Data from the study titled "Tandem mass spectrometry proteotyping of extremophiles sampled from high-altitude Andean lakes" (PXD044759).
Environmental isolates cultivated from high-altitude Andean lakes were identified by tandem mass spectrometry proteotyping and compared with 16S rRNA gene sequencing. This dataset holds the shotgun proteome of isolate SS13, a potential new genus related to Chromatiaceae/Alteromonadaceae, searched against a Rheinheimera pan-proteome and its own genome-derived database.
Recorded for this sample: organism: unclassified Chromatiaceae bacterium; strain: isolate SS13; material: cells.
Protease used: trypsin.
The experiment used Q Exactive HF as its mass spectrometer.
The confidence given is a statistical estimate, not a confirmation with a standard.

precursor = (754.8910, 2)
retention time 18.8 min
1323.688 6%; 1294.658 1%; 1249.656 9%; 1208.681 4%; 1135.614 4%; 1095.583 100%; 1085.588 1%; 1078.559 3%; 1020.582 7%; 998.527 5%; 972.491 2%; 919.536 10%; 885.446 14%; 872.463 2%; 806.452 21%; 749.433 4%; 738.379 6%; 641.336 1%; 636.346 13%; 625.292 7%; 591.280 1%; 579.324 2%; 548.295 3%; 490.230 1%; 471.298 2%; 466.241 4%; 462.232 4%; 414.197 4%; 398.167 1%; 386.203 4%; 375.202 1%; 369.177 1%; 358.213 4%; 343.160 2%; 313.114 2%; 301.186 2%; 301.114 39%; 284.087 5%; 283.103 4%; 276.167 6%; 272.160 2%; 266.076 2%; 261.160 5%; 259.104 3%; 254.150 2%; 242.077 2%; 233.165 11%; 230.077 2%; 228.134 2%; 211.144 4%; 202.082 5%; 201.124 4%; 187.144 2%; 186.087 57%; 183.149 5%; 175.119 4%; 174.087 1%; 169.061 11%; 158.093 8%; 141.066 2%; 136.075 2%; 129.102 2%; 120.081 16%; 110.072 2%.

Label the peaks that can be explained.
  175.12 y1
  276.17 y2
  462.23 y4
  625.29 y5
  738.38 y6
  885.45 y7
  998.53 y8
  1095.58 y9
  548.30 y9 2+
  1323.69 y11
  186.09 b2
  301.11 b3
  414.20 b4
  1078.56 y9-NH3
  169.06 b2-NH3
  283.10 b3-H2O
  284.09 b3-NH3
  158.09 a2
  386.20 a4
  183.15 int(IP-CO)
  211.14 int(IP)
  233.17 int(IF-CO)
  261.16 int(IF)
  358.21 int(PIF)
  471.30 int(IPIF)
  120.08 Imm-F
  136.08 Imm-Y

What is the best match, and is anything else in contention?
* NADIPIFLYGETR (secure)

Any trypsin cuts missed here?
No missed cleavages.